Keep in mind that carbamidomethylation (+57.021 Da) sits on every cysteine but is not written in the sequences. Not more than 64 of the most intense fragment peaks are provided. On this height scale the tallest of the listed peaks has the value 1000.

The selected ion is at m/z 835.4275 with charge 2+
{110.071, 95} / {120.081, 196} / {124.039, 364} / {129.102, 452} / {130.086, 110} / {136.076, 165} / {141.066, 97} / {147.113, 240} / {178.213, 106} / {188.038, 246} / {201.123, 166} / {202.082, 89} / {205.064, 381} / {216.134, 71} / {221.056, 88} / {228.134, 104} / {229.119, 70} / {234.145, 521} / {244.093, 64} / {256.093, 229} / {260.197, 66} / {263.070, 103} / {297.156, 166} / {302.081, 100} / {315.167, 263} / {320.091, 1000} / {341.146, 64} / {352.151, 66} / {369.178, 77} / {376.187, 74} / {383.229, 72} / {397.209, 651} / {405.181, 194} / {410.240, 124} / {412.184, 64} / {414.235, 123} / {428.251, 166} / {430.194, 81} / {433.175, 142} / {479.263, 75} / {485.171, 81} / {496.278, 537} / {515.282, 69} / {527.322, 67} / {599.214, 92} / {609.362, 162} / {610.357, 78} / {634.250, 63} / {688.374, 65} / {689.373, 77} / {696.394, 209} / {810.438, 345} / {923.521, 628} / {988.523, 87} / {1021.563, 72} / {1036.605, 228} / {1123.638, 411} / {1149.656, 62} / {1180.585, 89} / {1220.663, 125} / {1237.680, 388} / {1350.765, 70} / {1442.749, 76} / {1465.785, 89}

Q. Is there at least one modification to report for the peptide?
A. Yes, this peptide has oxidation on M2.

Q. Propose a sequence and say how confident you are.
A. GM[+15.9949]DLNSILNSIVYSK (confidence 99%)

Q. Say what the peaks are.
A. b3 at 320.091 | y3 at 397.209 | y8 at 923.521 | y4 at 496.278 | y2 at 234.145 | y1-H2O at 129.102 | y10 at 1123.638 | y11 at 1237.680 | b2 at 205.064 | y7 at 810.438 | int. LNS at 315.167 | y1 at 147.113 | b3-CH4SO at 256.093 | y9 at 1036.605 | y6 at 696.394 | a4 at 405.181 | int. LNS-H2O at 297.156 | int. SI at 201.123 | int. LNSI at 428.251 | Y immonium at 136.076 | y5 at 609.362 | b4 at 433.175 | y11-NH3 at 1220.663 | int. NSIV at 414.235 | y1-NH3 at 130.086 | int. LN at 228.134 | int. M[+15.9949]D at 263.070 | b3-H2O at 302.081 | b2-CH4SO at 141.066 | int. NS at 202.082 | y13 at 1465.785 | int. DLNS at 430.194 | y5+i at 610.357 | b4-CH4SO at 369.178 | y2-H2O at 216.134 | int. DL at 229.119 | y12 at 1350.765 | b6 at 634.250

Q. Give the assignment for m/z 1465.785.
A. It is y13 at m/z 1465.785: the last 13 residues (DLNSILNSIVYSK), charge 1+.

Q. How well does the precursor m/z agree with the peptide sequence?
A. The m/z should be 835.4269 in theory, so the error is +0.7 ppm.

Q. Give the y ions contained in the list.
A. y1, y2, y3, y4, y5, y6, y7, y8, y9, y10, y11, y12 and y13.